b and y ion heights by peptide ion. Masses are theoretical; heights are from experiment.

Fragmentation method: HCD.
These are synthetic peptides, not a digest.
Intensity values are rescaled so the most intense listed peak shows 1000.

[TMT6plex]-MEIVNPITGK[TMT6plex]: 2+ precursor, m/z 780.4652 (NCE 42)
[490.25] 1000 b2
[603.34] 520 b3
[744.48] 390 y5
[534.34] 350 y3
[702.41] 300 b4
[816.45] 280 b5
[361.21] 250 b1
[433.30] 240 y2
[376.28] 130 y1
[858.52] 120 y6
[957.59] 60 y7
[647.43] 50 y4
[913.50] 40 b6
[1026.59] 20 b7
[1070.68] 20 y8
[1199.72] 10 y9

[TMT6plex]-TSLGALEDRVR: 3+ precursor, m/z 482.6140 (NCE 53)
[175.12] 1000 y1
[418.25] 820 b2
[331.22] 500 b1
[274.19] 470 y2
[588.36] 470 b4
[215.65] 340 y3++
[531.33] 240 b3
[273.16] 150 y4++
[430.29] 70 y3
[659.39] 70 b5
[429.74] 10 y7++
[545.32] 10 y4
[915.50] 10 y8

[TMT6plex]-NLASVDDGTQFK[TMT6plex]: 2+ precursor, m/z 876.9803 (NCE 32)
[809.47] 1000 y5
[344.21] 790 b1
[457.30] 700 b2
[528.33] 690 b3
[944.49] 670 b7
[376.28] 560 y1
[829.46] 510 b6
[924.50] 460 y6
[615.37] 430 b4
[523.34] 410 y2
[1039.53] 300 y7
[1225.63] 300 y9
[1296.66] 270 y10
[714.43] 230 b5
[651.40] 200 y3
[1138.59] 130 y8
[1230.62] 120 b10
[1409.75] 120 y11
[752.45] 80 y4
[1102.56] 80 b9
[1377.68] 80 b11
[1001.51] 60 b8

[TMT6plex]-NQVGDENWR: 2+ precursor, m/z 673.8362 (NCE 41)
[604.28] 1000 y4
[743.39] 730 b5
[472.27] 680 b2
[175.12] 630 y1
[344.21] 510 b1
[986.47] 420 b7
[475.24] 370 y3
[571.34] 310 b3
[776.33] 260 y6
[872.43] 250 b6
[875.40] 210 y7
[628.36] 160 b4
[361.20] 140 y2
[1003.46] 130 y8
[719.31] 30 y5

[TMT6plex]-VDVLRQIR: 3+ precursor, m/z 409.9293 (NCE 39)
[444.27] 1000 b2
[392.76] 770 y6++
[175.12] 380 y1
[543.33] 290 b3
[406.76] 220 b5++
[416.26] 210 y3
[329.24] 120 b1
[470.79] 120 b6++
[450.27] 100 y7++
[288.20] 80 y2
[527.33] 50 b7++
[656.42] 50 b4
[343.23] 40 y5++
[286.68] 20 y4++

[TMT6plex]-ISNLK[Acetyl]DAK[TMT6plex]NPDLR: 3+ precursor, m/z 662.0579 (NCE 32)
[288.20] 1000 y2
[848.99] 750 b11++
[521.81] 250 y7++
[942.55] 110 b6
[742.95] 100 b9++
[175.12] 70 y1
[343.25] 60 b1
[685.92] 60 b8++
[821.46] 60 y12++
[657.41] 40 b4
[905.53] 40 b12++
[544.33] 30 b3
[430.29] 20 b2
[500.28] 20 y4
[579.33] 20 y8++
[827.52] 20 b5
[664.38] 10 y9++
[720.92] 10 y10++

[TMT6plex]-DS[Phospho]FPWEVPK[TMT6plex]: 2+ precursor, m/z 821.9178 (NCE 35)
[473.33] 1000 y2
[345.20] 310 b1
[984.57] 310 y6
[572.40] 190 y3
[376.28] 160 y1
[512.20] 90 b2
[701.44] 90 y4
[1131.64] 80 y7
[1170.51] 70 b7
[1071.44] 60 b6
[887.52] 50 y5
[659.26] 20 b3
[942.40] 20 b5

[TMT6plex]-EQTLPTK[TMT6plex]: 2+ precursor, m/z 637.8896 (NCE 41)
[574.38] 1000 y3
[588.32] 600 b3
[701.40] 370 b4
[359.21] 360 b1
[376.28] 360 y1
[487.27] 320 b2
[687.46] 160 y4
[477.32] 90 y2
[788.51] 70 y5
[899.50] 60 b6
[916.57] 60 y6

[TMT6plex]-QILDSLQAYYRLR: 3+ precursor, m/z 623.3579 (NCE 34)
[585.32] 1000 y9++
[699.42] 440 b4
[175.12] 250 y1
[786.46] 230 b5
[358.23] 150 b1
[471.31] 150 b2
[790.94] 130 b11++
[755.92] 100 y12++
[584.40] 90 b3
[899.54] 90 b6
[485.27] 70 y7++
[288.20] 50 y2
[607.37] 50 y4
[841.47] 50 y6
[385.72] 40 y5++
[421.24] 40 y6++
[541.81] 30 y8++
[969.53] 30 y7
[304.19] 20 y4++
[642.84] 20 y10++
[1027.60] 20 b7
[1098.64] 20 b8
[444.30] 10 y3